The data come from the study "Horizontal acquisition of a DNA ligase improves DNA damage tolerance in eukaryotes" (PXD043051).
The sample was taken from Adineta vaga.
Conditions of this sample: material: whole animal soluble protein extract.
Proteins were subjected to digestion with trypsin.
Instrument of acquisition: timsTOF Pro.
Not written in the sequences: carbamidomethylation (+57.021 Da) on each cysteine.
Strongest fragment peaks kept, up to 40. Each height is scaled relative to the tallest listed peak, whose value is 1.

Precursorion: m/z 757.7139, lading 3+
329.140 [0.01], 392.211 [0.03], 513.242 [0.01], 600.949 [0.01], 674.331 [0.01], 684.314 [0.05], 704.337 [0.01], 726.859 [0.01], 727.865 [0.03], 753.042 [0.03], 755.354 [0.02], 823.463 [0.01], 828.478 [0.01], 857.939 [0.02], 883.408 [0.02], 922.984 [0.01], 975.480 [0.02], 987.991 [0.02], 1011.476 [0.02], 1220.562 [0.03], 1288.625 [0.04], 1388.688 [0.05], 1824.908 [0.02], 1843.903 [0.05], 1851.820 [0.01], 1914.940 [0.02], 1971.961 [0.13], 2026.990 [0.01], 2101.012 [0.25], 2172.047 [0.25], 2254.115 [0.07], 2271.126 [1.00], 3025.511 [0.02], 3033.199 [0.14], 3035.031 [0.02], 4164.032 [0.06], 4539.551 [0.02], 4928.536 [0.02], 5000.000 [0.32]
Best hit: VAEGAEFIKDKAEQAYETGSK
Estimated confidence: 0.99
Competing matches: none in contention
Calculated monoisotopic mass: 2270.1067 Da | Precursor error: +5.8 ppm | Matched intensity: 32% | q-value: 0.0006 | Precursor neutral mass: 2270.120 Da | Stretches of unproven order: K9-E13, Y16-E17, T18-K21
Ions assigned:
392.211,y4
684.314,y6
704.337,b7
727.865,y13²⁺
755.354,y7
857.939,y15²⁺
883.408,y8
1388.688,b13
1843.903,y16
1914.940,y17
1971.961,y18
2101.012,y19
2172.047,y20